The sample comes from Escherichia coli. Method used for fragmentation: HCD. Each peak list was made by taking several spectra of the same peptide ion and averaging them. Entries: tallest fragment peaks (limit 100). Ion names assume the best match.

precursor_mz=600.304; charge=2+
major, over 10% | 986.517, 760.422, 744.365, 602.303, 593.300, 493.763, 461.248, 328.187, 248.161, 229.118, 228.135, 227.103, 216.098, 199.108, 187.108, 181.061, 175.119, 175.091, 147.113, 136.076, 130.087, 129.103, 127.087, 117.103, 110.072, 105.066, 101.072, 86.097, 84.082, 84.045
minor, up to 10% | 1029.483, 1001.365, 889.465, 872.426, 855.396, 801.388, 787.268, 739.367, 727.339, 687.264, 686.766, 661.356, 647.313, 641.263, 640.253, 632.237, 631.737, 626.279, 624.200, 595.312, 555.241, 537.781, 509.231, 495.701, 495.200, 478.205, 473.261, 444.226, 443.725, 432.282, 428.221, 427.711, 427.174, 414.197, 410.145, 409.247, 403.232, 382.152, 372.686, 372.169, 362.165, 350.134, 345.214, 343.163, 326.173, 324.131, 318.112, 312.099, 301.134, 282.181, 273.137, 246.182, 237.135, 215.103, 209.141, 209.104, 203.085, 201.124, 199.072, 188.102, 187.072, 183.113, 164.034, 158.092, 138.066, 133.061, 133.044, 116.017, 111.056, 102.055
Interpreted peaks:
- 84.05: imm E-H2O
- 86.10: imm L/I
- 101.07: imm Q
- 102.06: imm E
- 158.09: y1-NH3
- 175.12: y1
- 201.12: a2
- 229.12: b2
- 328.19: b3
- 343.16: internal DVQ
- 372.69: y7²⁺
- 427.71: y8-H2O²⁺
- 444.23: y4-NH3
- 461.25: y4
- 593.30: b6-NH3
- 647.31: y6
- 727.34: y7-NH3
- 739.37: b7
- 744.37: y7
- 855.40: y8-NH3
- 872.43: y8
Proposed sequence: LDVQPGETNAR (confidence 99%)
Bond coverage: 6 of 10; Order not shown by the fragments: L1-D2, G6-E7, T8-A10